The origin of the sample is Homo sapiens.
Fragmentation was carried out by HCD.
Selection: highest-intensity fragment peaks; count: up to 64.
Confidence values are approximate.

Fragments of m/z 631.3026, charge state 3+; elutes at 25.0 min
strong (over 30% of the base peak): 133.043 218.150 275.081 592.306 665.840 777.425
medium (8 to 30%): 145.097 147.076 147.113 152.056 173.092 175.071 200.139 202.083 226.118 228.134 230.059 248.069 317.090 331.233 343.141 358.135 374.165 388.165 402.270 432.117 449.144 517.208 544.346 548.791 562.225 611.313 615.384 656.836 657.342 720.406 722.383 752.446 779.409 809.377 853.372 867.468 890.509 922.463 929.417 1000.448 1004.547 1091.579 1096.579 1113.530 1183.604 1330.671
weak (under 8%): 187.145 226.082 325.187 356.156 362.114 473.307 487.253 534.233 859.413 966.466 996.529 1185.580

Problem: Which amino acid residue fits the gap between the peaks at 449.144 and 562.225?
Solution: The residue mass of leucine or isoleucine (L/I) is 113.084, which matches the gap of 113.081.

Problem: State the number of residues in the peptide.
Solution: Number of residues: 18.

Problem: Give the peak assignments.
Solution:
m/z 133.043: immonium C(cam)
m/z 147.076: a2
m/z 147.113: y1
m/z 175.071: b2
m/z 200.139: y2-H2O
m/z 218.150: y2
m/z 228.134: NI internal
m/z 230.059: SC[Carbamidomethyl]-H2O internal
m/z 248.069: SC[Carbamidomethyl] internal
m/z 275.081: C[Carbamidomethyl]N internal
m/z 317.090: b3-H2O
m/z 331.233: y3
m/z 362.114: SC[Carbamidomethyl]N internal
m/z 388.165: C[Carbamidomethyl]NI internal
m/z 402.270: y4
m/z 432.117: b4-NH3
m/z 449.144: b4
m/z 473.307: y5
m/z 534.233: a5
m/z 544.346: y6
m/z 548.791: y11++
m/z 562.225: b5
m/z 592.306: y12++
m/z 615.384: y7
m/z 656.836: y13-H2O++
m/z 657.342: y13-H2O++ M+1
m/z 665.840: y13++
m/z 722.383: y14++
m/z 752.446: y8
m/z 779.409: y15++
m/z 859.413: y16++
m/z 867.468: y9
m/z 1096.579: y11
m/z 1183.604: y12
m/z 1330.671: y13

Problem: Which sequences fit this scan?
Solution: SSC[Carbamidomethyl]NIFSTQDHAAAAIAK
Probability correct: 0.99